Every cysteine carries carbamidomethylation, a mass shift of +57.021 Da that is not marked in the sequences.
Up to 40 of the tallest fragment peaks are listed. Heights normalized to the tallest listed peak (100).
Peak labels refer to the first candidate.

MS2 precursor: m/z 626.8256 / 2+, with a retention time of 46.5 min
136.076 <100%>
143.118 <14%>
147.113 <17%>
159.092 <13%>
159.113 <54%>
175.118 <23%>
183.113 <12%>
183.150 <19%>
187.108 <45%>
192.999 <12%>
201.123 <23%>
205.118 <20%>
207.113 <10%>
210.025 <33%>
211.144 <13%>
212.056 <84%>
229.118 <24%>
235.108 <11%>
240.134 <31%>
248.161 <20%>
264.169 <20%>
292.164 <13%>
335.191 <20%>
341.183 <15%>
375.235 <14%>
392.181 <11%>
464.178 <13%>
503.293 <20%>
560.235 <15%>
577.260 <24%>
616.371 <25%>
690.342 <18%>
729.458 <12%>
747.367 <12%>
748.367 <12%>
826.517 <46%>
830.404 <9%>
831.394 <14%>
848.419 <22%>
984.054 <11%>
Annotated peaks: 205.12 y2 +VS | 229.12 b2 +ID | 392.18 b3 +Y | 577.26 b5 +AN | 690.34 b6 +L | 848.42 b8 +TG | 187.11 y2-H2O | 560.24 b5-NH3 | 830.40 b8-H2O | 831.39 b8-NH3 | 201.12 a2 | 464.18 DYAN internal | 136.08 imm. Y
Rank 1: IDYANLTGISVS
Match probability: 99%
Calculated monoisotopic mass: 1251.6347 Da; Precursor mass error: +1.6 ppm; Matched intensity: 37%; Bond coverage: 6 of 11; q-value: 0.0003; Protein match: Unconventional myosin-Ic (MYO1C, O00159); Species: Homo sapiens; Neutral mass: 1251.637 Da; Cleavage: one end was not made by the enzyme; Residues whose order the peaks leave open: I1-D2, A4-N5, T7-G8, I9-S10, V11-S12

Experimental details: The analysed material came from Homo sapiens. Sample conditions: strain: HEK293T; material: cells; genotype: overexpression of GFP-USF2; treatment: GFP-Trap pull-down (bait GFP-USF2); extract: GFP-Trap eluate. Protease for the digest: trypsin. The peptide ions were fragmented by HCD; the mass spectrometer was Orbitrap Exploris 240.